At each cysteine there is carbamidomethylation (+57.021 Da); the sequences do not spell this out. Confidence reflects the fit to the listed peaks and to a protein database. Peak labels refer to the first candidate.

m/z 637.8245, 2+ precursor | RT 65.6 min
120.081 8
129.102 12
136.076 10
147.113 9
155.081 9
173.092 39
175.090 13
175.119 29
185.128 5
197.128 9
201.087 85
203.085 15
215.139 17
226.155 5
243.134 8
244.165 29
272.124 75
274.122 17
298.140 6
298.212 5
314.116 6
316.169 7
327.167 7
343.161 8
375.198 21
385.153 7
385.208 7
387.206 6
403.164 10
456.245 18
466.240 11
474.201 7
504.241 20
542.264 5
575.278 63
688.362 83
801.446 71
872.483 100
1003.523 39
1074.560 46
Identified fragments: 872.48 y(8)+, 201.09 b(2)+, 688.36 y(6)+, 272.12 b(3)+, 801.45 y(7)+, 575.28 y(5)+, 1074.56 y(10)+, 1003.52 y(9)+, 173.09 a(2)+, 175.12 y(1)+, 375.20 y(3)+, 504.24 y(4)+, 274.12 internal-AMA, 203.09 internal-AM, 175.09 internal-AM-CO, 403.16 b(4)+, 474.20 b(5)+, 316.17 internal-MAL, 385.15 b(4)-H2O+, 385.21 internal-LAEA, 387.21 internal-AMAL, 185.13 internal-AL, 298.21 internal-ALL
Match: AEAMALLAEAER [99%]
Modified residues: none; Precursor mass error: +0.6 ppm; Intensity explained: 81%; Order not shown by the fragments: A1-E2, A10-E11

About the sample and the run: Sampled organism(s): Homo sapiens. The method of fragmentation was HCD.